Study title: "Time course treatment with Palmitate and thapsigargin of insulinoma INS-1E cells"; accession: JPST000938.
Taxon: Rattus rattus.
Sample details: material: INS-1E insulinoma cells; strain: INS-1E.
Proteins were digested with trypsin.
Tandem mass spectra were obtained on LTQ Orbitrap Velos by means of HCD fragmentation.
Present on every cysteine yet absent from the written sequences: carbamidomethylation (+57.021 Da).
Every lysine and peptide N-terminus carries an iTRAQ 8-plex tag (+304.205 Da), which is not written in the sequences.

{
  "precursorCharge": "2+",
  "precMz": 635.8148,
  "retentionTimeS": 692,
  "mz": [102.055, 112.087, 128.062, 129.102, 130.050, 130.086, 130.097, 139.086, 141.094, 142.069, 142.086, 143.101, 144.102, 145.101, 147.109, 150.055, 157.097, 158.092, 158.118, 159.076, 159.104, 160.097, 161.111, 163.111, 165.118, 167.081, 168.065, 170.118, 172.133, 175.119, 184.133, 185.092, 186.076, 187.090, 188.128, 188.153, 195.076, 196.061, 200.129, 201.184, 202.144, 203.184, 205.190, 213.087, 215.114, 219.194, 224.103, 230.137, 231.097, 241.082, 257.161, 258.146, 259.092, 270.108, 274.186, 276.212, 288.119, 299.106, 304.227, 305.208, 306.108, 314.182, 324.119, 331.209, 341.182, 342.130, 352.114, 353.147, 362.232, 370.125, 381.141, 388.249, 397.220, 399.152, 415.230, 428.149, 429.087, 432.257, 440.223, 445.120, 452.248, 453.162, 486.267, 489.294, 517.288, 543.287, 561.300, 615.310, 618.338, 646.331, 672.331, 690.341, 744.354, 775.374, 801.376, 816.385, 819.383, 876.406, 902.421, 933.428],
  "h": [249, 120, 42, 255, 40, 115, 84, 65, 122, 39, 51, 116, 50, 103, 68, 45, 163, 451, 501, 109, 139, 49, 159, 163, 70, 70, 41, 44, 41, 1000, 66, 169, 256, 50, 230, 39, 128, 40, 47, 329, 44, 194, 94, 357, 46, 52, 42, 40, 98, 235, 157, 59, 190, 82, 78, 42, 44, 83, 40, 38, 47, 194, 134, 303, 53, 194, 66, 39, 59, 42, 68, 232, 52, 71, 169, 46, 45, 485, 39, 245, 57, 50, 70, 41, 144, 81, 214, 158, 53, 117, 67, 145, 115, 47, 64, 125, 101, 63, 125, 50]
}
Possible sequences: {"M[Oxidation]EEETGVR": "99%"}
Molecular formula: C44[13C]7H87N14[15N]O20S
Theoretical neutral mass: 1269.6178 Da
Bonds covered: 7 of 7
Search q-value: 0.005
Source protein: Pinin (Pnn, D3ZAY8)
Precursor neutral mass: 1269.615 Da
Order taken from the database: none
Identified fragments:
m/z 175.12: y1
m/z 432.26: y4
m/z 158.09: y1-NH3
m/z 331.21: y3
m/z 102.06: E immonium
m/z 561.30: y5
m/z 314.18: y3-NH3
m/z 415.23: y4-NH3
m/z 257.16: y2-NH3
m/z 690.34: y6
m/z 517.29: b2-CH4SO
m/z 112.09: R-NH3 immonium
m/z 646.33: b3-CH4SO
m/z 819.38: y7
m/z 270.11: int(ETG-H2O)
m/z 543.29: y5-H2O
m/z 274.19: y2
m/z 672.33: y6-H2O
m/z 801.38: y7-H2O
m/z 258.15: int(TGV)
m/z 452.25: b1
m/z 775.37: b4-CH4SO
m/z 288.12: int(ETG)
m/z 305.21: cleaved tag